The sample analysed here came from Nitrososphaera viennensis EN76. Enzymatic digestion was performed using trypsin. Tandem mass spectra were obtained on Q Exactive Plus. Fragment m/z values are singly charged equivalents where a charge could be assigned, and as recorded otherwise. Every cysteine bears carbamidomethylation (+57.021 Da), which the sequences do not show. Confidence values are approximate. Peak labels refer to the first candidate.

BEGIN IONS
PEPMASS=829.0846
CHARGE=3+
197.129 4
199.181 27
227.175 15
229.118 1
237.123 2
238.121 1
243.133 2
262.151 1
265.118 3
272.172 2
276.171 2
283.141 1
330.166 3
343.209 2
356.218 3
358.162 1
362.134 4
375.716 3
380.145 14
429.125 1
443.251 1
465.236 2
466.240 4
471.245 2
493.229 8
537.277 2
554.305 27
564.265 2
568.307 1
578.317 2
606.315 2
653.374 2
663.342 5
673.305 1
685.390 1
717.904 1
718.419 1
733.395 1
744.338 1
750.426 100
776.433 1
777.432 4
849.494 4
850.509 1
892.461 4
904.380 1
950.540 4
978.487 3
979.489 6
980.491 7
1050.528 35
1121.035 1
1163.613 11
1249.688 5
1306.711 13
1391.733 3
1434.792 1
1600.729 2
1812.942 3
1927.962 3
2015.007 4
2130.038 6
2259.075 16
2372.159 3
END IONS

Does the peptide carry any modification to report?
No reportable modification.

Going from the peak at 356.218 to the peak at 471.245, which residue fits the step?
They sit 115.027 apart, and that matches aspartate (D) (residue mass 115.027).

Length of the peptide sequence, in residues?
Number of residues: 23.

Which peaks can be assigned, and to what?
197.13 is internal VP, 199.18 is a2, 227.18 is b2, 243.13 is internal LE, 272.17 is y2, 276.17 is internal FK, 283.14 is internal PNA, 343.21 is y3, 356.22 is b3, 358.16 is internal LED, 375.72 is y7++, 443.25 is a4, 471.25 is b4, 537.28 is y5-NH3, 554.31 is y5, 568.31 is y11-NH3++, 653.37 is y6, 673.31 is b6, 717.90 is y14++, 733.40 is y7-NH3, 744.34 is b7, 750.43 is y7, 849.49 is y8, 904.38 is b8, 950.54 is y9, 1121.04 is y21-H2O++, 1249.69 is y12, 1306.71 is y13, 1812.94 is y17, 1927.96 is y18, 2015.01 is y19, 2130.04 is y20, 2259.08 is y21, 2372.16 is y22

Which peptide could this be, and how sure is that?
1) LLEDSDACFKGPTTTVPVPNAPR - 99%

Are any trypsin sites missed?
Missed after K10; count 1.

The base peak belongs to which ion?
You are looking at y7 at m/z 750.426, which corresponds to the last 7 residues (PVPNAPR), charge 1+.

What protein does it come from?
Putative isocitrate/isopropylmalate dehydrogenase (icd, A0A060HKT0), residues 62 to 84.